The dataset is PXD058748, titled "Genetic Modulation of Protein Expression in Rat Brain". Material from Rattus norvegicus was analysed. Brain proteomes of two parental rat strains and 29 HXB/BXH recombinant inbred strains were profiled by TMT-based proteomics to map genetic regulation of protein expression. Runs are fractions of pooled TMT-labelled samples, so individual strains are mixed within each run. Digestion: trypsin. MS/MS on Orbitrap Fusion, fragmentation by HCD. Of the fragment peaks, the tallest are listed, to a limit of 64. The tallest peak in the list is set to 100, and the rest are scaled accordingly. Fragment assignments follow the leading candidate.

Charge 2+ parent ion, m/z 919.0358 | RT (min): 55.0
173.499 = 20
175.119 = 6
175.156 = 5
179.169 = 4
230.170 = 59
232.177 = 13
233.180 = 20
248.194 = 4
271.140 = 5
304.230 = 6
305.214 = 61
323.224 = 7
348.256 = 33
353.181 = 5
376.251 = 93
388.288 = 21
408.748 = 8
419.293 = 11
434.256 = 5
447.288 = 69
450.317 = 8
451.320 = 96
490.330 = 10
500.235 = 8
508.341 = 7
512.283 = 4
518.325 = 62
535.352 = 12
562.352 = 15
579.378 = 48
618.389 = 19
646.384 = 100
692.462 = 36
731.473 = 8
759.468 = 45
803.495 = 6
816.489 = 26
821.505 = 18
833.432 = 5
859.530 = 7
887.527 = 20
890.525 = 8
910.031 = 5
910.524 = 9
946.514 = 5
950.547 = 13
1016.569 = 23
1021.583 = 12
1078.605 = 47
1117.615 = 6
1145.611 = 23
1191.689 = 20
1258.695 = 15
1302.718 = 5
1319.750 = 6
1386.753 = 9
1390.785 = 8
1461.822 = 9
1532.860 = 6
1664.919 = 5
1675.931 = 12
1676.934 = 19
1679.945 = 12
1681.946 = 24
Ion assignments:
451.32: y1 +K(tmtpro)
579.38: y2 +Q
692.46: y3 +L
821.51: y4 +E
950.55: y5 +E
1021.58: y6 +A
1078.61: y7 +G
1191.69: y8 +L
1319.75: y9 +Q
1390.79: y10 +A
1461.82: y11 +A
376.25: b1 +(tmtpro)-A
447.29: b2 +A
518.33: b3 +A
646.38: b4 +Q
759.47: b5 +L
816.49: b6 +G
887.53: b7 +A
1016.57: b8 +E
1145.61: b9 +E
1258.70: b10 +L
1386.75: b11 +Q
562.35: y2-NH3
803.50: y4-H2O
1302.72: y9-NH3
348.26: a1
419.29: a2
490.33: a3
618.39: a4
731.47: a5
859.53: a7
1117.62: a9
910.03: precursor-H2O++
910.52: precursor-NH3++
271.14: internal AAQ
500.24: internal EELQ
305.21: whole tag
Match: (tmtpro)-AAAQLGAEELQK(tmtpro) (prob. 99%)
PTMs: a TMTpro tag on the N-terminus and a TMTpro tag on K12 | Calculated mass: 1836.0602 Da | Precursor mass error: -1.7 ppm | Explained intensity: 76% | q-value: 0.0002 | Species: Rattus norvegicus | Order not fixed by the main ion series: none